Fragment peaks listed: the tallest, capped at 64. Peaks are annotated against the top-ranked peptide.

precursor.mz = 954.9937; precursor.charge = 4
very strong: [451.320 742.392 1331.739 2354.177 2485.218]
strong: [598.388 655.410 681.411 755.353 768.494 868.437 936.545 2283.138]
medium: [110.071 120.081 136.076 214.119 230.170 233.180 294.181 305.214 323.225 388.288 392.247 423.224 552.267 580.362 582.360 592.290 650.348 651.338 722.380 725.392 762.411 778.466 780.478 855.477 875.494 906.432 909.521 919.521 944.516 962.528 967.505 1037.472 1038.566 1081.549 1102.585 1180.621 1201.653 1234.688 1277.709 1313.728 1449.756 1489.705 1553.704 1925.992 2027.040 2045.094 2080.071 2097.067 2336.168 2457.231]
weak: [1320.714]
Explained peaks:
| m/z | ion |
|---|---|
| 451.320 | y1+ +K[TMTpro] |
| 580.362 | y2+ +E |
| 681.411 | y3+ +T |
| 780.478 | y4+ +V |
| 909.521 | y5+ +E |
| 1038.566 | y6+ +E |
| 1234.688 | y8+ +PV |
| 1331.739 | y9+ +P |
| 392.247 | b1+ +[TMTpro]-S |
| 762.411 | b4+ +PSW |
| 875.494 | b5+ +I |
| 962.528 | b6+ +S |
| 1320.714 | b10+ |
| 1449.756 | b11+ +E |
| 1925.992 | b15+ |
| 2027.040 | b16+ +T |
| 1313.728 | y9-H2O+ |
| 944.516 | b6-H2O+ |
| 1102.585 | b8-H2O+ |
| 1201.653 | b9-H2O+ |
| 2080.071 | b17-H2O+ |
| 294.181 | internal-PPV |
| 423.224 | internal-PPVE |
| 552.267 | internal-PPVEE |
| 651.338 | internal-PPVEEV |
| 110.071 | immonium H |
| 305.214 | intact tag |
First choice: [TMTpro]-SPSWISASVTEPLEHTAGEAMPPVEEVTEK[TMTpro] (99%)
Molecular formula: C156[13C]14H268N36[15N]4O56S; Monoisotopic mass: 3815.9425 Da; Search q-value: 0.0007; Protein: A-kinase anchor protein 12 (Akap12, Q5QD51); Organism: Rattus norvegicus

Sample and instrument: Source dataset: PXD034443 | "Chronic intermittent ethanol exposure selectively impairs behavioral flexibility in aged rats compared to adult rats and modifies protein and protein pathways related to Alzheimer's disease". The specimen is from Rattus norvegicus. The sample: material: hippocampus; time: young adult (8 weeks old at start); tmt mix: ethanol gavage and water gavage rats; fraction: 19. Protein cleavage by trypsin. The spectra were recorded on Q Exactive HF.